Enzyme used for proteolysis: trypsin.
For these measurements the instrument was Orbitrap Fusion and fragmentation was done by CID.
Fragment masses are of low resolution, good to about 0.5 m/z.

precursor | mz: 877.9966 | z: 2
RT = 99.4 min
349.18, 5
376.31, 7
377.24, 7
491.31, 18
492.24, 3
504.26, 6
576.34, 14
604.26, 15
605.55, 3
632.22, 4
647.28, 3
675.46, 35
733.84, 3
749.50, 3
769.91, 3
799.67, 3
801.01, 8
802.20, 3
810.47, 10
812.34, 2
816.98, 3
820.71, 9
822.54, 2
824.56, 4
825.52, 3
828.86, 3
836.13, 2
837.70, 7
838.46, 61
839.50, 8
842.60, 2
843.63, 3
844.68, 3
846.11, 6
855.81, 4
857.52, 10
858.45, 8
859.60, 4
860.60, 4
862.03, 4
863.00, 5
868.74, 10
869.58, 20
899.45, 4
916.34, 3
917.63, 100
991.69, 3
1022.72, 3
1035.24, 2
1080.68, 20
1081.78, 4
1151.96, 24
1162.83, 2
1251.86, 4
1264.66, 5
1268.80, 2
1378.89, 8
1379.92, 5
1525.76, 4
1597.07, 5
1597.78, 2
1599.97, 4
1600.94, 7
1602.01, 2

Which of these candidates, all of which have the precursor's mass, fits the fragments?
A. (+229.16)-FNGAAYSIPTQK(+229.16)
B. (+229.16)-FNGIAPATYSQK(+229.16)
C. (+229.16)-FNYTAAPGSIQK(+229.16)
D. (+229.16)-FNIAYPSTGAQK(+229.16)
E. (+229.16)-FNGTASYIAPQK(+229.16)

The answer is D, (+229.16)-FNIAYPSTGAQK(+229.16). How many b and y ions does each candidate match? 10 for A, 10 for B, 9 for C, 18 for D and 10 for E.

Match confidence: 99%
Peak labels:
y1 376.31
y2 504.26
y7 917.63
y8 1080.68
y9 1151.96
y10 1264.66
y11 1378.89
b1 377.24
b2 491.31
b3 604.26
b4 675.46
b5 838.46
b7 1022.72
b10 1251.86
y7-18 899.45
a1 349.18
a5 810.47
a3 or y9^2 576.34
y6 or b5-18 820.71
parent-18^2 868.74
b2 iso1 492.24
b5 iso1 839.50
y8 iso1 1081.78